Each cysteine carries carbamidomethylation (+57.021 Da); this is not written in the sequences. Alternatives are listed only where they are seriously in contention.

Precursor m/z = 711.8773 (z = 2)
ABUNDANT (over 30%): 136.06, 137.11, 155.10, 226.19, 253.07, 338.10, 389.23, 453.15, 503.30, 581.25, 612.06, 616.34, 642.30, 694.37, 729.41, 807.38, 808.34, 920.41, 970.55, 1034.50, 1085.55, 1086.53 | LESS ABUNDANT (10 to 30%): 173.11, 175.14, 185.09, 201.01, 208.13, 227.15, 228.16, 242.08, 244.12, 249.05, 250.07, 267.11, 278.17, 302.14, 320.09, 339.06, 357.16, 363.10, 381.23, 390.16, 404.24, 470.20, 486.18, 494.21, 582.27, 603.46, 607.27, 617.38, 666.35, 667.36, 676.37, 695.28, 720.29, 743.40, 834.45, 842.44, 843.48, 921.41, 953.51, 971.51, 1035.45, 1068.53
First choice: AEHDQLLLNYAK[Label:13C(6)15N(2)]
ID confidence: secure, 99%
Monoisotopic mass: 1421.7394 Da
Cleavages seen: 10 of 11
Source protein: Lamin-B1 (LMNB1, P20700)
Order not shown by the fragments: A1-E2
Peak identities:
| m/z | ion |
|---|---|
| 136.06 | imm Y |
| 155.10 | y1 |
| 173.11 | a2 |
| 201.01 | b2 |
| 208.13 | y2-H2O |
| 226.19 | y2 |
| 320.09 | b3-H2O |
| 338.10 | b3 |
| 389.23 | y3 |
| 390.16 | y3 M+1 |
| 453.15 | b4 |
| 486.18 | y4-NH3 |
| 503.30 | y4 |
| 581.25 | b5 |
| 582.27 | b5 M+1 |
| 612.06 | y10++ |
| 616.34 | y5 |
| 676.37 | y11++ or b6-H2O |
| 694.37 | b6 |
| 695.28 | b6 M+1 |
| 729.41 | y6 |
| 807.38 | b7 |
| 808.34 | b7 M+1 |
| 842.44 | y7 |
| 843.48 | y7 M+1 |
| 920.41 | b8 |
| 921.41 | b8 M+1 |
| 953.51 | y8-NH3 |
| 970.55 | y8 |
| 971.51 | y8 M+1 |
| 1034.50 | b9 |
| 1035.45 | b9 M+1 |
| 1068.53 | y9-NH3 |
| 1085.55 | y9 |
| 1086.53 | y9 M+1 |

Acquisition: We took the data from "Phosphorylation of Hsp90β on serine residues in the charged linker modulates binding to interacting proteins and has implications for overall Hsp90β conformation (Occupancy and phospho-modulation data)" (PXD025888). In terms of species, the sample is from Homo sapiens. Mass spectrometer used: Orbitrap Fusion. MS2 resolution: low (0.5 m/z tolerance).